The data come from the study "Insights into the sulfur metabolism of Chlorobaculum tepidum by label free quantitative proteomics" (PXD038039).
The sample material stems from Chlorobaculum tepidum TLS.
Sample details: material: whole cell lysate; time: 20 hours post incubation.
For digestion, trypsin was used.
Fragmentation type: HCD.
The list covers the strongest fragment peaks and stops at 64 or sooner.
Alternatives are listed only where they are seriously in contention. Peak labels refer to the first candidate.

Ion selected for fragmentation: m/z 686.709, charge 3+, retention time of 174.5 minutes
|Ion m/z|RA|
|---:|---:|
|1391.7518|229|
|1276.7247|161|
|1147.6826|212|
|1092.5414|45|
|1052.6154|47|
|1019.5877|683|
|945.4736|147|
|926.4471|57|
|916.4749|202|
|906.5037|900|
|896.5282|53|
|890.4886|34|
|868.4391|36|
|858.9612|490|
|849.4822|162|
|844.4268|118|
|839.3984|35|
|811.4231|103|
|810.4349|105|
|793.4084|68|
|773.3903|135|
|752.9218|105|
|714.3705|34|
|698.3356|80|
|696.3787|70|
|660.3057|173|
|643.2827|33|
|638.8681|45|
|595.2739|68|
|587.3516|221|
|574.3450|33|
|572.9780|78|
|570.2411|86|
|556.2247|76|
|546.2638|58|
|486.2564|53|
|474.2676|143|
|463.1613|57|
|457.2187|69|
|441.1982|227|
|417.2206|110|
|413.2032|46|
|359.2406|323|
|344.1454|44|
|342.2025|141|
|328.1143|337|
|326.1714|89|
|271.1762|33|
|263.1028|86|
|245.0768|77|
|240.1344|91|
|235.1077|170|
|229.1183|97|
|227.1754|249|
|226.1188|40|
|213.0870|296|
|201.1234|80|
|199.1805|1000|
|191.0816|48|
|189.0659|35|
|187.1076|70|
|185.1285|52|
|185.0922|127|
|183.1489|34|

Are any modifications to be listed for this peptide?
None to report.

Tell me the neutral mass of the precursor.
It is 2057.105 Da, since (m/z − 1.00728) × 3 gives that value.

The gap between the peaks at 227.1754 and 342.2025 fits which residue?
Peak-to-peak difference 115.0271; matches aspartate (D), residue mass 115.0269.

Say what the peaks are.
a2 = 199.18; y8 = 906.50; y9 = 1019.59; y15++ = 858.96; int(DPD) = 328.11; y3 = 359.24; int(DP) = 213.09; b2 = 227.18; y12 = 1391.75; int(IDPD) = 441.20; y5 = 587.35; y10 = 1147.68; y16++ = 916.47; y7 = 849.48; y11 = 1276.72; y4 = 474.27; b3 = 342.20; int(DP-CO) = 185.09; y13++ = 752.92; y14++ = 810.43; int(ID) = 229.12; int(IDP) = 326.17; int(PDIDE) = 570.24; int(ID-CO) = 201.12; int(PDIDEK) = 698.34; y15+++ = 572.98; int(DE) = 245.08; y12++ = 696.38; int(IDEK) = 486.26; int(AI) = 185.13; y11++ = 638.87; int(DID) = 344.15; y10++ = 574.35; y2-NH3 = 271.18

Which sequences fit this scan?
  LIDPDIDEKLGYVLDAIR - very high